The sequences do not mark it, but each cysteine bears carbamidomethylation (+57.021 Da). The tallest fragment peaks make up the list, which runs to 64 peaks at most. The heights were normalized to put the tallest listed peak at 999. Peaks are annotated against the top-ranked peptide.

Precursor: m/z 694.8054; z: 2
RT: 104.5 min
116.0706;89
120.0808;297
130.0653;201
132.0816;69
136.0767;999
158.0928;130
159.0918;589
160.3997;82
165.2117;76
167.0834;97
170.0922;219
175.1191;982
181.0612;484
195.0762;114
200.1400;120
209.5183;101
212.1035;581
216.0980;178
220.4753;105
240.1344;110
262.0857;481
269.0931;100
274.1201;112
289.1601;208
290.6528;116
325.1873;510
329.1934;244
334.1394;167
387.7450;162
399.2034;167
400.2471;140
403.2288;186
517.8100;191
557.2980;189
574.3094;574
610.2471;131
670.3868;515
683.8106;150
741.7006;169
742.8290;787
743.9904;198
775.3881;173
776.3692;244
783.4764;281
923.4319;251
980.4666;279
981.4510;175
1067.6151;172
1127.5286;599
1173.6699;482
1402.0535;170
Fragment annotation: imm F 120.08, y1-NH3 158.09, imm W 159.09, y1 175.12, b2 262.09, y3 289.16, y5 574.31, y7 776.37, y8 923.43, y9 980.47, y10 1127.53
Best hit: NM(ox)FGFSDWVGGR, 0.99
PTMs: oxidation on M2
Formula: C62H85N17O18S
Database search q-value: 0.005
Neutral mass: 1387.596 Da
Residues whose order the peaks leave open: N1-M2, S6-D7, W8-V9

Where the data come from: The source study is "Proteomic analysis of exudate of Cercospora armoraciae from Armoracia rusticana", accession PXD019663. The analysed material came from Cercospora armoraciae. This study characterises the proteins in droplet exudate produced by the horseradish leaf spot pathogen Cercospora armoraciae grown on potato dextrose agar, to explore the exudate's possible role in virulence. A single pooled exudate sample was analysed by shotgun proteomics, with no comparison groups. Sample details: material: hyphal exudate droplets; medium: potato dextrose agar; time: 20 days growth. Digestion: trypsin. Measurements were performed with Orbitrap Fusion Lumos as the instrument.